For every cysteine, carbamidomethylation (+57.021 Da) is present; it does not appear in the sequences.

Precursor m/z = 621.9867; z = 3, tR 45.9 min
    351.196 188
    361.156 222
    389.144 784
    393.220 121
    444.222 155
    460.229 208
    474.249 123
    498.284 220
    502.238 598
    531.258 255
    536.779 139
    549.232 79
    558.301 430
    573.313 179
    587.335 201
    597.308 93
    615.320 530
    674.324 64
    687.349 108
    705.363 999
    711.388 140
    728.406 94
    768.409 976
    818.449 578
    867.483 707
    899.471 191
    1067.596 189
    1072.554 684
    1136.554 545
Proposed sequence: CDILLLGGGM[Oxidation]IFTFYK (confident)
Monoisotopic mass: 1862.9311 Da; Cleavages seen: 7 of 15; Order not shown by the fragments: C1-L4, T13-K16
Labelled peaks: 361.156 (a(3)) | 502.238 (b(4)) | 531.258 (y(9)-H2O++) | 558.301 (y(4)) | 597.308 (b(5)-H2O) | 615.320 (b(5)) | 687.349 (y(5)-H2O) | 705.363 (y(5)) | 728.406 (b(6)) | 818.449 (y(6)) | 899.471 (b(9)) | 1072.554 (y(10)-CH4SO) | 1136.554 (y(10))

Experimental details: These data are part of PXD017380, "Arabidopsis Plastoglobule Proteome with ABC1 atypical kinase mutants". The sample originates from Arabidopsis thaliana. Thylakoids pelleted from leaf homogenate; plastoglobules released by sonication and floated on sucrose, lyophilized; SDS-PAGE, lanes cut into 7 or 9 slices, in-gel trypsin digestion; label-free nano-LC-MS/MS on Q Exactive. Proteins were digested with trypsin. The measurements were made on Q Exactive.